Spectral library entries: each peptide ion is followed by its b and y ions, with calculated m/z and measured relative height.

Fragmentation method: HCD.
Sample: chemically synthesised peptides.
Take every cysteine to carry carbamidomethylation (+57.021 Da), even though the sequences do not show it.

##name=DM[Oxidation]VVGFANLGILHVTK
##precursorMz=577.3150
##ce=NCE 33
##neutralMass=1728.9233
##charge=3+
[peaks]
MZ:147.113 | int:87 | id:y1; MZ:248.160 | int:159 | id:y2
MZ:263.070 | int:999 | id:b2; MZ:299.190 | int:16 | id:y5²⁺
MZ:347.229 | int:115 | id:y3; MZ:355.732 | int:12 | id:y6²⁺
MZ:362.138 | int:359 | id:b3; MZ:384.242 | int:39 | id:y7²⁺
MZ:440.784 | int:27 | id:y8²⁺; MZ:461.206 | int:56 | id:b4
MZ:484.288 | int:266 | id:y4; MZ:497.806 | int:40 | id:y9²⁺
MZ:518.228 | int:43 | id:b5; MZ:533.324 | int:47 | id:y10²⁺
MZ:597.372 | int:294 | id:y5; MZ:606.859 | int:19 | id:y11²⁺
MZ:635.369 | int:79 | id:y12²⁺; MZ:665.296 | int:74 | id:b6
MZ:684.904 | int:54 | id:y13²⁺; MZ:710.456 | int:125 | id:y6
MZ:734.438 | int:31 | id:y14²⁺; MZ:736.333 | int:49 | id:b7
MZ:767.477 | int:812 | id:y7; MZ:850.376 | int:33 | id:b8
MZ:880.561 | int:178 | id:y8; MZ:994.604 | int:213 | id:y9
MZ:1065.641 | int:162 | id:y10; MZ:1212.710 | int:16 | id:y11
MZ:1269.731 | int:125 | id:y12

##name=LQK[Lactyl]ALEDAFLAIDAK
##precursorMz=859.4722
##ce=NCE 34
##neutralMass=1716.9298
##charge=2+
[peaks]
MZ:147.113 | int:425 | id:y1; MZ:218.150 | int:545 | id:y2
MZ:242.150 | int:964 | id:b2; MZ:333.177 | int:559 | id:y3
MZ:442.266 | int:964 | id:b3; MZ:446.261 | int:435 | id:y4
MZ:513.303 | int:188 | id:b4; MZ:517.298 | int:638 | id:y5
MZ:630.382 | int:398 | id:y6; MZ:777.451 | int:350 | id:y7
MZ:848.488 | int:312 | id:y8; MZ:870.457 | int:158 | id:b7
MZ:963.515 | int:522 | id:y9; MZ:1092.557 | int:584 | id:y10
MZ:1205.641 | int:786 | id:y11; MZ:1276.678 | int:999 | id:y12
MZ:1476.794 | int:330 | id:y13

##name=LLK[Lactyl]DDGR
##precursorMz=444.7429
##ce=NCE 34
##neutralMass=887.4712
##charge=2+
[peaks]
MZ:175.119 | int:112 | id:y1; MZ:227.175 | int:59 | id:b2
MZ:232.140 | int:465 | id:y2; MZ:329.176 | int:26 | id:b5²⁺
MZ:331.659 | int:113 | id:y5²⁺; MZ:347.167 | int:289 | id:y3
MZ:388.201 | int:93 | id:y6²⁺; MZ:427.292 | int:37 | id:b3
MZ:462.194 | int:380 | id:y4; MZ:542.318 | int:23 | id:b4
MZ:662.310 | int:999 | id:y5; MZ:775.394 | int:354 | id:y6

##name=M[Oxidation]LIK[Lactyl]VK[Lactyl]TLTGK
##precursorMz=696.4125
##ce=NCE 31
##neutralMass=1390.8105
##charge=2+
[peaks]
MZ:147.113 | int:442 | id:y1; MZ:204.134 | int:242 | id:y2
MZ:261.127 | int:712 | id:b2; MZ:305.182 | int:221 | id:y3
MZ:360.219 | int:39 | id:y6²⁺; MZ:374.211 | int:999 | id:b3
MZ:418.266 | int:86 | id:y4; MZ:519.314 | int:288 | id:y5
MZ:566.353 | int:156 | id:y9²⁺; MZ:574.327 | int:218 | id:b4
MZ:673.395 | int:15 | id:b5; MZ:719.430 | int:406 | id:y6
MZ:818.498 | int:678 | id:y7; MZ:873.511 | int:6 | id:b6
MZ:1018.614 | int:672 | id:y8; MZ:1131.698 | int:565 | id:y9
MZ:1244.782 | int:29 | id:y10

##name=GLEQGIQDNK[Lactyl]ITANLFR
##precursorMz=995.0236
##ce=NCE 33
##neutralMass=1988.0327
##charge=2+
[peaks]
MZ:171.113 | int:374 | id:b2; MZ:175.119 | int:359 | id:y1
MZ:300.155 | int:148 | id:b3; MZ:322.187 | int:231 | id:y2
MZ:428.214 | int:68 | id:b4; MZ:435.271 | int:197 | id:y3
MZ:485.235 | int:178 | id:b5; MZ:549.314 | int:245 | id:y4
MZ:598.320 | int:61 | id:b6; MZ:620.352 | int:371 | id:y5
MZ:721.399 | int:969 | id:y6; MZ:834.483 | int:554 | id:y7
MZ:955.448 | int:33 | id:b9; MZ:1034.599 | int:251 | id:y8
MZ:1148.642 | int:673 | id:y9; MZ:1263.669 | int:680 | id:y10
MZ:1391.728 | int:999 | id:y11; MZ:1504.812 | int:160 | id:y12
MZ:1561.833 | int:477 | id:y13; MZ:1689.892 | int:39 | id:y14

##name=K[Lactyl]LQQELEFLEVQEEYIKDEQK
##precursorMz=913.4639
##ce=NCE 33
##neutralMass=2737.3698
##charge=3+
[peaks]
MZ:147.113 | int:328 | id:y1; MZ:275.171 | int:305 | id:y2
MZ:314.207 | int:999 | id:b2; MZ:350.187 | int:60 | id:b5²⁺
MZ:404.214 | int:226 | id:y3; MZ:442.266 | int:972 | id:b3
MZ:462.245 | int:80 | id:y7²⁺; MZ:471.251 | int:315 | id:b7²⁺
MZ:519.241 | int:961 | id:y4; MZ:544.785 | int:133 | id:b8²⁺
MZ:570.325 | int:142 | id:b4; MZ:647.336 | int:958 | id:y5
MZ:655.317 | int:72 | id:y10²⁺; MZ:699.367 | int:331 | id:b5
MZ:704.851 | int:207 | id:y11²⁺; MZ:760.420 | int:475 | id:y6
MZ:769.373 | int:164 | id:y12²⁺; MZ:812.451 | int:275 | id:b6
MZ:825.915 | int:259 | id:y13²⁺; MZ:899.449 | int:197 | id:y14²⁺
MZ:923.483 | int:661 | id:y7; MZ:941.494 | int:537 | id:b7
MZ:963.970 | int:201 | id:y15²⁺; MZ:1020.512 | int:140 | id:y16²⁺
MZ:1052.526 | int:632 | id:y8; MZ:1085.034 | int:125 | id:y17²⁺
MZ:1088.562 | int:434 | id:b8; MZ:1181.568 | int:719 | id:y9
MZ:1201.646 | int:87 | id:b9; MZ:1213.092 | int:90 | id:y19²⁺
MZ:1296.639 | int:140 | id:b20²⁺; MZ:1309.627 | int:774 | id:y10
MZ:1408.695 | int:800 | id:y11; MZ:1537.738 | int:634 | id:y12
MZ:1650.822 | int:260 | id:y13; MZ:1797.891 | int:241 | id:y14

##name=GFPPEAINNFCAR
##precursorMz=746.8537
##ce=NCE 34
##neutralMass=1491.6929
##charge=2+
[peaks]
MZ:175.119 | int:355 | id:y1; MZ:246.156 | int:44 | id:y2
MZ:406.187 | int:55 | id:y3; MZ:553.255 | int:65 | id:y4
MZ:596.282 | int:241 | id:y10²⁺; MZ:644.809 | int:999 | id:y11²⁺
MZ:667.298 | int:73 | id:y5; MZ:781.341 | int:186 | id:y6
MZ:894.425 | int:142 | id:y7; MZ:965.462 | int:214 | id:y8
MZ:1094.505 | int:191 | id:y9; MZ:1191.557 | int:449 | id:y10
MZ:1288.610 | int:72 | id:y11